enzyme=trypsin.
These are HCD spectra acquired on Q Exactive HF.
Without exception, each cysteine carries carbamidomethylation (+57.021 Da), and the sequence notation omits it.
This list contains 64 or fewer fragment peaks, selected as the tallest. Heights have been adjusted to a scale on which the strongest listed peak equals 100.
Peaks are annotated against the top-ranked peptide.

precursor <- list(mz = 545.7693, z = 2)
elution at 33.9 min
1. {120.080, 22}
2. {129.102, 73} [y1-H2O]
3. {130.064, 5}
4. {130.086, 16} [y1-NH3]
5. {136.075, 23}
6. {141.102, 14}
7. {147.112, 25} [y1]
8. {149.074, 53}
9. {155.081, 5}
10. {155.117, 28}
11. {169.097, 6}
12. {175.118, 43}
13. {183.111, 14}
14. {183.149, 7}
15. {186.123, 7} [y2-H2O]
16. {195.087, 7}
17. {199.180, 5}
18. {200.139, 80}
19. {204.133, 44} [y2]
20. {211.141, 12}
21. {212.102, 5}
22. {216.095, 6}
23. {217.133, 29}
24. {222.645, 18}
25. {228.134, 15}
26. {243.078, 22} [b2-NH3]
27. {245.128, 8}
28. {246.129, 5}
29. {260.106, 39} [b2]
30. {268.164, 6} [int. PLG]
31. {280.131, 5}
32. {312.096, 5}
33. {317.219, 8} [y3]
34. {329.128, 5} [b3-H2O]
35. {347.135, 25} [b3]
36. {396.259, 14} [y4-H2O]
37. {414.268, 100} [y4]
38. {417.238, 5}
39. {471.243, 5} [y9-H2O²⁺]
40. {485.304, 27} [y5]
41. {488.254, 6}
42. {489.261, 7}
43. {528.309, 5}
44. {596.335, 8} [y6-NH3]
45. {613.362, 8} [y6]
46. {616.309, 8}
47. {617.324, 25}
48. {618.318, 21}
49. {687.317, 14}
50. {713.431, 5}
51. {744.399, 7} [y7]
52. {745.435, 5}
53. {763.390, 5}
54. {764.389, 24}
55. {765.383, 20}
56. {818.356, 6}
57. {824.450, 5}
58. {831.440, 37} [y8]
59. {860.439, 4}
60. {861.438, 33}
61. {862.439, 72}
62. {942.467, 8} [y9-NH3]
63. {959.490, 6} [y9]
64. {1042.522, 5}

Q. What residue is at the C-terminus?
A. Lysine, symbol K.

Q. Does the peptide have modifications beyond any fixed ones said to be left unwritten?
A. No.

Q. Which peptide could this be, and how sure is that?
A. MQSMQAPLGK - very strong

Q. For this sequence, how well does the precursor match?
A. By calculation the m/z is 545.7728, which means an error of -6.4 ppm.